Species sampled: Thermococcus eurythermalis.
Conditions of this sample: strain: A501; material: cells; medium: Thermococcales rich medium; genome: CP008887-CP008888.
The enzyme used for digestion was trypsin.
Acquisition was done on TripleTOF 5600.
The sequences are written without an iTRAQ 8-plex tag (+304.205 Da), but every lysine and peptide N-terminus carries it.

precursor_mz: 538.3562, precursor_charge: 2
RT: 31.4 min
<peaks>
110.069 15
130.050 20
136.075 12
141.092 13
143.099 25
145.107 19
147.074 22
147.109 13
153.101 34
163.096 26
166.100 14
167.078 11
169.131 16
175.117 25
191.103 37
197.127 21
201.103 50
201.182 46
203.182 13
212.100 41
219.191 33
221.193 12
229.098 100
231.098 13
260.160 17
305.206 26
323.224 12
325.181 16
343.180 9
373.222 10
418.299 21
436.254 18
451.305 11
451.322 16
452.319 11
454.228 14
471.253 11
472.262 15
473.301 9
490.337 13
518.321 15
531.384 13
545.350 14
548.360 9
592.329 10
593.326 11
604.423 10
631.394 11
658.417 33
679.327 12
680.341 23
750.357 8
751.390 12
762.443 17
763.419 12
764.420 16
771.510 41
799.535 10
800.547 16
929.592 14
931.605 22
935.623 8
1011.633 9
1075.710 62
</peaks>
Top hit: LLVSLAR (toss-up); LISAVLR (toss-up)
Interpreted peaks (best match): 175.12 = y1; 418.30 = b1; 531.38 = b2; 545.35 = y5; 658.42 = y6